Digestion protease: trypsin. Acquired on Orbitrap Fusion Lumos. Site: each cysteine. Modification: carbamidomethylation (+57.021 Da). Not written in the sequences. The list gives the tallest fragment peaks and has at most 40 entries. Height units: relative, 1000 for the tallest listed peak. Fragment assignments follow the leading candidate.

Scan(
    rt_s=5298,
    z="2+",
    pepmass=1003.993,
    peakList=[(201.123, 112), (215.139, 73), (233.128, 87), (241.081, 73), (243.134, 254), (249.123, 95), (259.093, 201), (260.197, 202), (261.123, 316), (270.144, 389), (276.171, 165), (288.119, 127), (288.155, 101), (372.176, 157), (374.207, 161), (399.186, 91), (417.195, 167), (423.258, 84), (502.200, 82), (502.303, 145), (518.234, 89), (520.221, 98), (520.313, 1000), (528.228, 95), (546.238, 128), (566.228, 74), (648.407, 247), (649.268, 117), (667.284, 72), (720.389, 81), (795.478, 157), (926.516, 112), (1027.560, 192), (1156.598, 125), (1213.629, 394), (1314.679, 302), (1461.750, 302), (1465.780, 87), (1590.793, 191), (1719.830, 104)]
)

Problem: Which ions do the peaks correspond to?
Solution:
- internal SL, 201.12
- internal LE-CO, 215.14
- internal PY-CO, 233.13
- internal EE-H2O, 241.08
- internal LE, 243.13
- internal FT, 249.12
- internal EE, 259.09
- y2, 260.20
- internal PY, 261.12
- b3-H2O, 270.14
- internal FK, 276.17
- internal TGE, 288.12
- b3, 288.16
- internal LEE, 372.18
- internal PYI, 374.21
- b4-H2O, 399.19
- b4, 417.20
- y3, 423.26
- y4-H2O, 502.30
- y4, 520.31
- b5-H2O, 528.23
- b5, 546.24
- y5, 648.41
- y6, 795.48
- y7, 926.52
- y8, 1027.56
- y9, 1156.60
- y10, 1213.63
- y11, 1314.68
- y12, 1461.75
- y13, 1590.79
- y14, 1719.83

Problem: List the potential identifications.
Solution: SSLEEFTGETMFKPYIK
Probability correct: 99%
Also possible: nothing close